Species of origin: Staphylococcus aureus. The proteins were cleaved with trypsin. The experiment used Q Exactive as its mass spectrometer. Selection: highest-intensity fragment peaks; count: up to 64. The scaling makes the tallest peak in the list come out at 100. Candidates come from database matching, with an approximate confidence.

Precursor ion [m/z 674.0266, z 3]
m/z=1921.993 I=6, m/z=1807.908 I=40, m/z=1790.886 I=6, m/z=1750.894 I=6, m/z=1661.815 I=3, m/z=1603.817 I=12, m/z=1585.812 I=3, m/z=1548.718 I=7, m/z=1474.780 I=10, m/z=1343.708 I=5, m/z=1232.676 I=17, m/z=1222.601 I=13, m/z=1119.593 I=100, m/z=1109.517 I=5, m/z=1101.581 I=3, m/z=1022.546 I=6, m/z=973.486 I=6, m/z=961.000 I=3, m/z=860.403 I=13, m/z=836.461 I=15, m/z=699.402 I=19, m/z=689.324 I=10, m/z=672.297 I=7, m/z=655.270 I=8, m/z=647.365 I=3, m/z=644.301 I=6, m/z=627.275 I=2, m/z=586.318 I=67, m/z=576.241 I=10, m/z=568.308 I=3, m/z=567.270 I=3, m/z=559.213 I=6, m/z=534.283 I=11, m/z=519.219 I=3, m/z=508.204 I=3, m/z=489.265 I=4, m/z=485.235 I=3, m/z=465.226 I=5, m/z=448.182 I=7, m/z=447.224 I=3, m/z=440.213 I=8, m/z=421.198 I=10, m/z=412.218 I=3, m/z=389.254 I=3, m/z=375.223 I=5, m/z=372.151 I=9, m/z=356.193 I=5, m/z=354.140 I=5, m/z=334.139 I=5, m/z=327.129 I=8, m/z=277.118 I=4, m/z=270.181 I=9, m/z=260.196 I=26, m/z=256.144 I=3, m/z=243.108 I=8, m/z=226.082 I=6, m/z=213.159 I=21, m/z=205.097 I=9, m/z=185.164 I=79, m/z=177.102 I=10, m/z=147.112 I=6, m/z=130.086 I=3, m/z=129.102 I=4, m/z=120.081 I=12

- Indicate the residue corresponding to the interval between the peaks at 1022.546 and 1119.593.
  The peaks are 97.047 apart, matching proline (P) with residue mass 97.053.

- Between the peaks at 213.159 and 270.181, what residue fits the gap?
  Gap: 57.022 | Match: glycine (G) | Residue mass: 57.021

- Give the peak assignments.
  {"147.11": "y1 +K", "260.20": "y2 +L", "375.22": "y3 +D", "489.27": "y4 +N", "586.32": "y5 +P", "699.40": "y6 +L", "836.46": "y7 +H", "1022.55": "y8 +W", "1119.59": "y9 +P", "1232.68": "y10 +L", "1474.78": "y12 +NQ", "1603.82": "y13 +E", "1750.89": "y14 +F", "1807.91": "y15 +G", "961.00": "y16²⁺ +I", "213.16": "b2 +VI", "270.18": "b3 +G", "129.10": "y1-H2O", "130.09": "y1-NH3", "568.31": "y5-H2O", "1101.58": "y9-H2O", "1343.71": "y11-NH3", "1585.81": "y13-H2O", "1790.89": "y15-NH3", "185.16": "a2", "177.10": "int GF-CO", "205.10": "int GF", "243.11": "int NQ", "277.12": "int FE", "327.13": "int PND", "334.14": "int GFE", "354.14": "int ENQ-H2O", "356.19": "int NQL", "372.15": "int ENQ", "421.20": "int PWH", "440.21": "int LPND", "447.22": "int IGFE", "448.18": "int GFEN", "485.24": "int ENQL", "519.22": "int FENQ", "534.28": "int LPWH", "120.08": "imm F"}

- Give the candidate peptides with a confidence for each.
  VIGFENQLPWHLPNDLK (0.99)

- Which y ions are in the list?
  y1, y2, y3, y4, y5, y6, y7, y8, y9, y10, y12, y13, y14, y15 and y16.

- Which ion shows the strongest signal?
  That's y9 at m/z 1119.593, in other words the last 9 residues (PWHLPNDLK), charge 1+.

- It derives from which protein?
  Dihydrofolate reductase (folA, P0A017), residues 14 to 30; number of other genes with the same peptide: 5.

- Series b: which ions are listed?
  b2 and b3.